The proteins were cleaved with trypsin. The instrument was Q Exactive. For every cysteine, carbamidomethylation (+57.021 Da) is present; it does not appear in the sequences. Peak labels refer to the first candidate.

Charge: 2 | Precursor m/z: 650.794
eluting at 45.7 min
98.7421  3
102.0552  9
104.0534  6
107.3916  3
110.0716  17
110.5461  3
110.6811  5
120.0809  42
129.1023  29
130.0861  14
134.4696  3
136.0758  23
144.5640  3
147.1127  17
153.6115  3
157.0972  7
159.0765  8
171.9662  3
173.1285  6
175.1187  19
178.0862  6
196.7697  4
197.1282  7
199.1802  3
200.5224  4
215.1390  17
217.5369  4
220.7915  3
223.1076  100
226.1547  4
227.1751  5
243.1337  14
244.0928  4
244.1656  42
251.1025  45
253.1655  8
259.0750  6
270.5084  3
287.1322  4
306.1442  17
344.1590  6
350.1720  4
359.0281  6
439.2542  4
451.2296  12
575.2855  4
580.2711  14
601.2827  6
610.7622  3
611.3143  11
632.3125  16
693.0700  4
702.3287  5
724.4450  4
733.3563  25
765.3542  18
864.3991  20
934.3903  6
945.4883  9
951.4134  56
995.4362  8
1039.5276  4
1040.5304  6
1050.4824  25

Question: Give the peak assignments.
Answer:
175.1187,y1
575.2855,y5
632.3125,y6
733.3563,y7
864.3991,y8
995.4362,y9
159.0765,b2
306.1442,b3
104.0534,imm M
120.0809,imm F

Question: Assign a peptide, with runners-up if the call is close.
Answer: TGFMMTGANSQR - 99%

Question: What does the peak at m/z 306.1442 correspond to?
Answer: m/z 306.1442 is identified as b3, representing the first 3 residues (TGF), charge 1+.

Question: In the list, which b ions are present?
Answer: b2 and b3.